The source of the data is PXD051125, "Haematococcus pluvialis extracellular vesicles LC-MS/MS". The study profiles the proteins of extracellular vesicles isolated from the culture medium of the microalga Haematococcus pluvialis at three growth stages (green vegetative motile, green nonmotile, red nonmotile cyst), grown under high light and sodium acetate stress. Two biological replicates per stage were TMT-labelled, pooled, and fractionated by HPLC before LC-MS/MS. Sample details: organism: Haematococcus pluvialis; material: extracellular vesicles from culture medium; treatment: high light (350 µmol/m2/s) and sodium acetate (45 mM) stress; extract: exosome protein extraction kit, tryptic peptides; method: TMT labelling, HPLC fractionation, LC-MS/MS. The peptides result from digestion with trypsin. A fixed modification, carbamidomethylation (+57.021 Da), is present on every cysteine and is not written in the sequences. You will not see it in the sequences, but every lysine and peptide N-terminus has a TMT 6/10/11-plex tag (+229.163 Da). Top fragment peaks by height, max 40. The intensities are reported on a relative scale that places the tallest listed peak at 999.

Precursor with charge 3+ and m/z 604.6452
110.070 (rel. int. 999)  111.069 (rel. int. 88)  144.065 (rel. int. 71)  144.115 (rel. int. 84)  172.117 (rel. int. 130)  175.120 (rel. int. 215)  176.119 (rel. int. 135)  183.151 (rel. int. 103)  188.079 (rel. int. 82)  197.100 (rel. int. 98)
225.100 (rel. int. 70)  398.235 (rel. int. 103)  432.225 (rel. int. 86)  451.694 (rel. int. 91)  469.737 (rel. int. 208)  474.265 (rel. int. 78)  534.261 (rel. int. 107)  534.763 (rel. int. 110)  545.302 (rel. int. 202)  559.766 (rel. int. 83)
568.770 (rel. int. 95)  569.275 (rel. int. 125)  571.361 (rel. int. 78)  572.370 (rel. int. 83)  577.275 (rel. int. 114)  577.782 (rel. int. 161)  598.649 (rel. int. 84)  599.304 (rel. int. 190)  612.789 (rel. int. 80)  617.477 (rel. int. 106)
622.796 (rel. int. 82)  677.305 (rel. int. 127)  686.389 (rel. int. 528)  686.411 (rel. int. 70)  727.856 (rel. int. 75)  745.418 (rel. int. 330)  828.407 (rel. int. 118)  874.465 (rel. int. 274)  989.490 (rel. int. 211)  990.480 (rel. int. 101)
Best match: VLEDHDESIADALR
Chance of being right: 99%
Mods: only the fixed ones; Molecular formula: C74[13C]4H127N20[15N]O28; Precursor error: -7.0 ppm; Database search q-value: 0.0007; Order taken from the database: V1-E3, D11-L13
Fragment annotation:
175.120 → y1
474.265 → y4
545.302 → y5
745.418 → y7
874.465 → y8
989.490 → y9
571.361 → b3
686.389 → b4
469.737 → b6^2
534.261 → b7^2
577.782 → b8^2
612.789 → y11-17^2
677.305 → y12-17^2
568.770 → b8-18^2
598.649 → precursor-18^3
110.070 → immonium H
534.763 → b7^2 isotope
569.275 → b8-18^2 isotope